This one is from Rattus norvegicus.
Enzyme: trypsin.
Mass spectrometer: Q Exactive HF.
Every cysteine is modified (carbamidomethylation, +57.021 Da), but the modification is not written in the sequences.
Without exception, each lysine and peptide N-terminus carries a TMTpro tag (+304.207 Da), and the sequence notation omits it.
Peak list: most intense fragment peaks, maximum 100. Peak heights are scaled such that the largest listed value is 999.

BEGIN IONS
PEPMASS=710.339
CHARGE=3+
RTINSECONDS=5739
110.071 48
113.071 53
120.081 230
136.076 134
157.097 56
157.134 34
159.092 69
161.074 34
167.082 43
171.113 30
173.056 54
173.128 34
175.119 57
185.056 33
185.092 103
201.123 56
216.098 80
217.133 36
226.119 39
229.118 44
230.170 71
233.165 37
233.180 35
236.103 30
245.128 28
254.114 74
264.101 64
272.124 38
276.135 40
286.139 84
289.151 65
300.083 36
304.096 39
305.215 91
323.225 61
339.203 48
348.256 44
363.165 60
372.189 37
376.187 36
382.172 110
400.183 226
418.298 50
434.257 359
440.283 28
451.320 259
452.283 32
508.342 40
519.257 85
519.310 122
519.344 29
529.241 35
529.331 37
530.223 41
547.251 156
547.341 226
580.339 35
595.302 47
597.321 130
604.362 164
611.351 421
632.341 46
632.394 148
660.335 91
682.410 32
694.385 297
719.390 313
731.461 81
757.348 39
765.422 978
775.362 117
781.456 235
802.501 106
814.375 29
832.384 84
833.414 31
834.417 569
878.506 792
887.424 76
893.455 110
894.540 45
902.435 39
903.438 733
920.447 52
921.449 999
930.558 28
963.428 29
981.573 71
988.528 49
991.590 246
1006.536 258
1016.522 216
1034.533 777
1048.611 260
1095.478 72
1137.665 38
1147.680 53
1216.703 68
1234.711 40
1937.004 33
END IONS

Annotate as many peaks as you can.
264.10 [y2 +MN] | 1095.48 [y10] | 434.26 [b1 +E] | 547.34 [b2 +L] | 604.36 [b3 +G] | 719.39 [b4 +D] | 834.42 [b5 +D] | 921.45 [b6 +S] | 1034.53 [b7 +L] | 304.10 [y3-17] | 529.33 [b2-18] | 903.44 [b6-18] | 1016.52 [b7-18] | 519.34 [a2] | 893.46 [a6] | 1006.54 [a7] | 254.11 [int PSS-18] | 272.12 [int PSS] | 286.14 [int LGD] | 363.17 [int SQF] | 376.19 [int FLD] | 400.18 [int PSSQ] | 547.25 [int PSSQF] | 660.34 [int PSSQFL] | 120.08 [F immonium] | 305.22 [cleaved tag]

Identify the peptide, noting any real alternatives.
ELGDDSLPSSQFLDGMN
ID confidence: 99%